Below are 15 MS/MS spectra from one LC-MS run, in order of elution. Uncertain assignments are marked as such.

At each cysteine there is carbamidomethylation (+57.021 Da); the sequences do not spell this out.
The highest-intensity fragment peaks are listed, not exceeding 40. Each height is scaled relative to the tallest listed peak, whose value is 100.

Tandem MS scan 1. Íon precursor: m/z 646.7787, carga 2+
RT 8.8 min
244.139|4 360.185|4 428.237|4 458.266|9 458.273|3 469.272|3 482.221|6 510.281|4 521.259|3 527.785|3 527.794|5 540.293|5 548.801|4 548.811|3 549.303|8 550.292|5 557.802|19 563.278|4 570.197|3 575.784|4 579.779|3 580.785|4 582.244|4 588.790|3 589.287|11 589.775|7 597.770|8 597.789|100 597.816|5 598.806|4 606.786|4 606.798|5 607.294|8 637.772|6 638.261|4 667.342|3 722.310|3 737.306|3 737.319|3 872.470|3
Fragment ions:
244.139 → y2-H2O+
458.273 → y4+
469.272 → b4-H3PO4+
563.278 → y9++
597.789 → parent-H3PO4++
637.772 → parent-H2O++
638.261 → parent-NH3++
737.306 → b6-H3PO4+
Best hit: S[+79.9663]RSRTS[+79.9663]PVSR
Certainty: less likely
Other contenders: SRS[+79.9663]RTS[+79.9663]PVSR [less likely]; SRSRT[+79.9663]S[+79.9663]PVSR [less likely]; S[+79.9663]RS[+79.9663]RTSPVSR [less likely]
Too few site-determining ions to place the modification firmly.

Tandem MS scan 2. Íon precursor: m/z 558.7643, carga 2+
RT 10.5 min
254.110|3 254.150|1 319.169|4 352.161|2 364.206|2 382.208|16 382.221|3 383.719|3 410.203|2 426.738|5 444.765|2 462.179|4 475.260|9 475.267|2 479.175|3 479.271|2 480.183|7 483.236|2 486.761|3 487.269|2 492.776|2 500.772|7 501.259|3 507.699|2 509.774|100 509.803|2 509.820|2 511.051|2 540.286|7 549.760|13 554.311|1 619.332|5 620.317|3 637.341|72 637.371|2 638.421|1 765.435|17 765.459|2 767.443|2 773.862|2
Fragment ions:
254.110 → b3-H3PO4+
319.169 → y6++
382.208 → b4-H3PO4+
426.738 → y8++
462.179 → b4-H2O+
475.267 → y9++
480.183 → b4+
509.774 → parent-H3PO4++
540.286 → y5+
549.760 → parent-H2O++
620.317 → y6-NH3+
637.341 → y6+
765.435 → y7+
Best hit: S[+79.9663]PSKPPGPNR
Certainty: almost certain
Formula: C44H74N15O17P

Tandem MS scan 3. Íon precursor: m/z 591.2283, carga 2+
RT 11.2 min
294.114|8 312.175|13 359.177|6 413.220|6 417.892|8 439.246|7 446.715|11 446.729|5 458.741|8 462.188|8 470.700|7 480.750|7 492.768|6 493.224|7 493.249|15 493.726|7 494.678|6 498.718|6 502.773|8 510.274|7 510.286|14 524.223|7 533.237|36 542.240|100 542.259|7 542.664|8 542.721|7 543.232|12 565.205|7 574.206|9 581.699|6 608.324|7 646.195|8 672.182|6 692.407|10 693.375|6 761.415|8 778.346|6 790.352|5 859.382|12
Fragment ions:
294.114 → b3-H3PO4+
312.175 → y2+
413.220 → y3+
493.249 → y4-NH3+
498.718 → y8-H3PO4++
510.274 → y4+
542.240 → parent-H3PO4++
672.182 → b5+
790.352 → y6+
859.382 → y7-H3PO4+
Best hit: SHS[+79.9663]LS[+79.9663]PTHR
Certainty: about even
Other contenders: S[+79.9663]HSLS[+79.9663]PTHR [about even]
Too few site-determining ions to place the modification firmly.

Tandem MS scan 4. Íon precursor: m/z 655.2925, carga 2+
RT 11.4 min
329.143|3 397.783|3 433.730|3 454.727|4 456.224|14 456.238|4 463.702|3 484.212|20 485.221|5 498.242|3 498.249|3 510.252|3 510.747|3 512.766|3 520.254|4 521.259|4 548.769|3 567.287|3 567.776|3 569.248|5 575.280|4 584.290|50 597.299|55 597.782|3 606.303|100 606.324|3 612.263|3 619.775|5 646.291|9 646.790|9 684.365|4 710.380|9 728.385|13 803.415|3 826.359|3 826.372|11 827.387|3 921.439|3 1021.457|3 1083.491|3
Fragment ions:
329.143 → b4-H2O+
484.212 → b5+
520.254 → y10-H3PO4++
569.248 → y10++
606.303 → parent-H3PO4++
619.775 → y11++
646.291 → parent-H2O++
646.790 → parent-NH3++
728.385 → y7-H3PO4+
826.372 → y7+
Best hit: ATSSHPNSTS[+79.9663]LK
Certainty: less likely
Other contenders: ATSSHPNS[+79.9663]TSLK [less likely]; ATSSHPNST[+79.9663]SLK [less likely]
Too few site-determining ions to place the modification firmly.

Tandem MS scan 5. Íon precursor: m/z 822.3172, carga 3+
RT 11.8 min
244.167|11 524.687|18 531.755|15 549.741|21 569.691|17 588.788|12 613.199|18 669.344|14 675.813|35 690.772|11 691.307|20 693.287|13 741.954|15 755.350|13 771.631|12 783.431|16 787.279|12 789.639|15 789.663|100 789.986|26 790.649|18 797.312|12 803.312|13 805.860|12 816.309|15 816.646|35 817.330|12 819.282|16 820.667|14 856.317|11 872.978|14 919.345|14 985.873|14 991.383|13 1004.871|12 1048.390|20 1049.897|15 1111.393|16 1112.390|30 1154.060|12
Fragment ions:
244.167 → y2+
691.307 → y12-H3PO4++
741.954 → y18+++
789.663 → parent-H3PO4+++
797.312 → y13++
803.312 → y20+++
816.309 → parent-H2O+++
816.646 → parent-NH3+++
919.345 → y15++
1048.390 → y17++
1111.393 → b19++
Best hit: GPSQEEEDNHSDEEDRAS[+79.9663]EPK
Certainty: about even
Other contenders: GPSQEEEDNHS[+79.9663]DEEDRASEPK [less likely]
Too few site-determining ions to place the modification firmly.

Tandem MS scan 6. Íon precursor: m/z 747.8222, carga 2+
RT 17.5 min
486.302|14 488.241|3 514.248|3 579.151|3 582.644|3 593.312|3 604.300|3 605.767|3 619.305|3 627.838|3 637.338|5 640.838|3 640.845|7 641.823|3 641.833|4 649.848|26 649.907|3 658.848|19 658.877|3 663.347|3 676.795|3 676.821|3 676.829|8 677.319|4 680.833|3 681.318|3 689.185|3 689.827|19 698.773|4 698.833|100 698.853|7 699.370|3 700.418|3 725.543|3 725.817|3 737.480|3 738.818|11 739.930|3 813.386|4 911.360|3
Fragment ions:
486.302 → y4+
604.300 → b6+
698.833 → parent-H3PO4++
738.818 → parent-H2O++
911.360 → b9-H3PO4+
Best hit: RSATSTS[+79.9663]AS[+79.9663]PTLR
Certainty: less likely
Other contenders: RS[+79.9663]ATSTSAS[+79.9663]PTLR [less likely]; RSATS[+79.9663]TSAS[+79.9663]PTLR [less likely]
Too few site-determining ions to place the modification firmly.

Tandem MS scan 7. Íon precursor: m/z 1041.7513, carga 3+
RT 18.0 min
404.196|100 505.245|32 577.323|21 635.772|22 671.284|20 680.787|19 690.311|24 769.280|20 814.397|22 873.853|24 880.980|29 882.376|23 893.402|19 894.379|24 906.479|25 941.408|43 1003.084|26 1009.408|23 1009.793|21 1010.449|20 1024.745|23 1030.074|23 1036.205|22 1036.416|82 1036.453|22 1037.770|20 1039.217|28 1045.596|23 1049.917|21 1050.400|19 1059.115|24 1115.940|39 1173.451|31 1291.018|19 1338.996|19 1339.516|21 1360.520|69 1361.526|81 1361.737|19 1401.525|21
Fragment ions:
404.196 → y3+
505.245 → y4+
635.772 → b14-H3PO4++
671.284 → b15-H3PO4++
1115.940 → b23++
1173.451 → b24++
1360.520 → b28++
Best hit: HSSNSSS[+79.9663]GPVSSSSATQSSSSDVDSDATPCK
Certainty: less likely
Other contenders: HSSNSS[+79.9663]SGPVSSSSATQSSSSDVDSDATPCK [less likely]; HSSNS[+79.9663]SSGPVSSSSATQSSSSDVDSDATPCK [less likely]; HS[+79.9663]SNSSSGPVSSSSATQSSSSDVDSDATPCK [less likely]
Too few site-determining ions to place the modification firmly.

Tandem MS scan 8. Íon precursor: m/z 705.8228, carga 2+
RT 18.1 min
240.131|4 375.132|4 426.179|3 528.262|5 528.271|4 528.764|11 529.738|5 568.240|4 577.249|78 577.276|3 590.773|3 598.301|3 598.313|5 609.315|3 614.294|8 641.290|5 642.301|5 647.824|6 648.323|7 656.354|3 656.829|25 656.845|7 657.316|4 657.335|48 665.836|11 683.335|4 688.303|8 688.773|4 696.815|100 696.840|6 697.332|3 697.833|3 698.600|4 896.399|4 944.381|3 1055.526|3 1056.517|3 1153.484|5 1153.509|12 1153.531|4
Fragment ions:
240.131 → b2-H2O+
528.262 → y10-H3PO4++
568.240 → b10++
577.249 → y10++
614.294 → b5+
641.290 → y11++
656.829 → parent-H3PO4++
696.815 → parent-H2O++
896.399 → y8+
1055.526 → y10-H3PO4+
1153.484 → y10+
Best hit: EKPCVS[+79.9663]PTVGEK
Certainty: more likely than not
Other contenders: EKPCVSPT[+79.9663]VGEK [less likely]
Too few site-determining ions to place the modification firmly.

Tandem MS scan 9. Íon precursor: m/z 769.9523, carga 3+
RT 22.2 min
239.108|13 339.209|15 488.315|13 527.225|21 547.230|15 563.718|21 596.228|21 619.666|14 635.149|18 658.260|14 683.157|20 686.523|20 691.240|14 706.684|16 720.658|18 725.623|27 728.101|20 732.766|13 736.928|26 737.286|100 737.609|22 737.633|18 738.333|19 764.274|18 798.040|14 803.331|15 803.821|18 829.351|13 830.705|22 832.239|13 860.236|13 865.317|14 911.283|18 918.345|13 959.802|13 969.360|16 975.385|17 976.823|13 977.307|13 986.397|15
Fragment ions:
737.286 → parent-H3PO4+++
764.274 → parent-NH3+++
803.331 → y12++
832.239 → b6+
975.385 → y7+
986.397 → y15-H3PO4++
Best hit: THHCS[+79.9663]EEKEDEDY[+79.9663]MPIK
Certainty: about even
Other contenders: T[+79.9663]HHCSEEKEDEDY[+79.9663]MPIK [about even]
Too few site-determining ions to place the modification firmly.

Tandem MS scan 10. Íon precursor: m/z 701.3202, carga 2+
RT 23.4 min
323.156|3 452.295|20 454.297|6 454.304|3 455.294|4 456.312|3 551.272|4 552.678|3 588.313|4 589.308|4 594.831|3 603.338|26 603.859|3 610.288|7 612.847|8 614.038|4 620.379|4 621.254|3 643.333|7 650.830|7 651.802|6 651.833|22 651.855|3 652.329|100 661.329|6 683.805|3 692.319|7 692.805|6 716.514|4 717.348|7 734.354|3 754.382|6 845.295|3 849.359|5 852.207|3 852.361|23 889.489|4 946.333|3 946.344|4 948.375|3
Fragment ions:
452.295 → b4-H3PO4+
588.313 → y5+
652.329 → parent-H3PO4++
692.319 → parent-H2O++
692.805 → parent-NH3++
754.382 → y7-H3PO4+
852.361 → y7+
Best hit: LRLS[+79.9663]PS[+79.9663]PTSQR
Certainty: about even
Other contenders: LRLS[+79.9663]PSPTS[+79.9663]QR [less likely]
Too few site-determining ions to place the modification firmly.

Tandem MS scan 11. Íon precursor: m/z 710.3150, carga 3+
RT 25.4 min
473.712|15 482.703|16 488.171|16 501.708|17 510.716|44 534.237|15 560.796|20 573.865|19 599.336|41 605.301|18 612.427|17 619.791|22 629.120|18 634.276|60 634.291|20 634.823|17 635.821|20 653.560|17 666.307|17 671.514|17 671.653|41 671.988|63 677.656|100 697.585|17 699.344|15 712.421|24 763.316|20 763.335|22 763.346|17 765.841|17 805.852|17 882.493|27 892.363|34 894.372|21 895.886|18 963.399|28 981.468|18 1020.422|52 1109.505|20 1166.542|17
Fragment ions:
501.708 → y10-H2O++
510.716 → y10++
599.336 → b5+
634.276 → y6+
634.823 → b12-H3PO4++
677.656 → parent-H3PO4+++
699.344 → b13-H3PO4++
712.421 → b6+
763.316 → y7+
882.493 → b8-H3PO4+
892.363 → y8+
963.399 → y9+
1020.422 → y10+
1109.505 → b9+
1166.542 → b10+
Best hit: KLEEVLS[+79.9663]TEGAEENGNSDK
Certainty: highly likely
Other contenders: KLEEVLST[+79.9663]EGAEENGNSDK [less likely]
Too few site-determining ions to place the modification firmly.
Formula: C83H138N23O40P

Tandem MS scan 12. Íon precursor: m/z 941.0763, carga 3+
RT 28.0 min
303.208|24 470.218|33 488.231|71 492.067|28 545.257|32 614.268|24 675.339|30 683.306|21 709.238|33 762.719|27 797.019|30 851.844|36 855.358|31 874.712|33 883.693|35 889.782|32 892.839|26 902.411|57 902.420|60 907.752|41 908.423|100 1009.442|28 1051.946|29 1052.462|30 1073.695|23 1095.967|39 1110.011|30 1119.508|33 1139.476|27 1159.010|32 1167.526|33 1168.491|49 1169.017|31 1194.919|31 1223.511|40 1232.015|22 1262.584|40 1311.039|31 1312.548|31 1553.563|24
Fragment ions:
303.208 → y2+
470.218 → b5-H2O+
488.231 → b5+
545.257 → b6+
614.268 → b7-H2O+
851.844 → y15++
855.358 → y24+++
892.839 → y16-NH3++
908.423 → parent-H3PO4+++
1051.946 → y19++
1223.511 → y23-NH3++
1232.015 → y23++
1311.039 → y25++
Best hit: VTGTEGSSSTLVDY[+79.9663]TSTSSTGGS[+79.9663]PVRK
Certainty: less likely
Other contenders: VTGTEGSSSTLVDYTSTSS[+79.9663]TGGS[+79.9663]PVRK [less likely]; VTGTEGSSSTLVDYTS[+79.9663]TSSTGGS[+79.9663]PVRK [less likely]; VTGTEGSSSTLVDYTSTS[+79.9663]STGGS[+79.9663]PVRK [less likely]
Too few site-determining ions to place the modification firmly.

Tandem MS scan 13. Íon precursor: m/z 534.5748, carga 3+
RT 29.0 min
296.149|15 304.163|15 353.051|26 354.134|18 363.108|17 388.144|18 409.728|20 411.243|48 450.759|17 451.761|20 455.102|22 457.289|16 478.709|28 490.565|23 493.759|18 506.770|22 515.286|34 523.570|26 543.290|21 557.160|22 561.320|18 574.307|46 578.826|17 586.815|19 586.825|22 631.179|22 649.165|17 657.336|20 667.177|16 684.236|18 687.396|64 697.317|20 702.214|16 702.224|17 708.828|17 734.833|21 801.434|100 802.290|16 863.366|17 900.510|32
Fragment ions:
411.243 → y3+
450.759 → y7++
543.290 → y10++
574.307 → y4+
586.815 → y11++
631.179 → b6+
687.396 → y5+
702.214 → b7+
734.833 → y13-H2O++
801.434 → y6+
900.510 → y7+
Best hit: DAY[+79.9663]SGGAVNLYHVR
Certainty: highly likely
Other contenders: DAYS[+79.9663]GGAVNLYHVR [less likely]
Too few site-determining ions to place the modification firmly.
Formula: C67H101N20O24P

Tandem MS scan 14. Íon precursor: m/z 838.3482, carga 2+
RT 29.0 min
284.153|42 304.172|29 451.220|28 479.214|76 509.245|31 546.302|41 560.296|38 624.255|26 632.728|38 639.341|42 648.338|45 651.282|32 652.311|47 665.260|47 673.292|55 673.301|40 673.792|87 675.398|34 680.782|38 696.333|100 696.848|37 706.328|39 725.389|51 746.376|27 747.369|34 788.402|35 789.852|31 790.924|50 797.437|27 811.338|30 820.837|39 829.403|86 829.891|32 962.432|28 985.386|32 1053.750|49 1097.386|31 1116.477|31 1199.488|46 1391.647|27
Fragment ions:
451.220 → a4+
479.214 → b4+
680.782 → y11++
811.338 → y6+
Best hit: DSLYVDGDCTM[+15.9949]DIR
Certainty: about even

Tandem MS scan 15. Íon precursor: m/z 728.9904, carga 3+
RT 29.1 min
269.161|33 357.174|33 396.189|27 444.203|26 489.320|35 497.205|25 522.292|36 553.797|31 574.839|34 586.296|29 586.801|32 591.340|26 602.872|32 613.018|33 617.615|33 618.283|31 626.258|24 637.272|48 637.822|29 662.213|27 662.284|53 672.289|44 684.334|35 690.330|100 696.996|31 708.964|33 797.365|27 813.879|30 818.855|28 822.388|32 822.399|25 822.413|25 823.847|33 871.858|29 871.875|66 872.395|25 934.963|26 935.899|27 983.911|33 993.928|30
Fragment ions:
444.203 → b5+
586.296 → y11++
586.801 → y11++ isotope
618.283 → b7+
662.284 → y20+++
684.334 → y6+
818.855 → y16-H2O++
822.388 → y17-H3PO4++
935.899 → y18++
983.911 → y20-H2O++
Best hit: SLGGESSGGTT[+79.9663]PVGSFHTEAAR
Certainty: less likely
Other contenders: SLGGESS[+79.9663]GGTTPVGSFHTEAAR [less likely]; SLGGESSGGT[+79.9663]TPVGSFHTEAAR [less likely]; SLGGES[+79.9663]SGGTTPVGSFHTEAAR [less likely]
Too few site-determining ions to place the modification firmly.

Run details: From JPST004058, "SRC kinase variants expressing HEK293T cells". The sample was prepared from Homo sapiens. Sample conditions: strain: HEK293T; material: cell lysate; extract: TiO2 phosphopeptide enrichment. Proteins were digested with trypsin.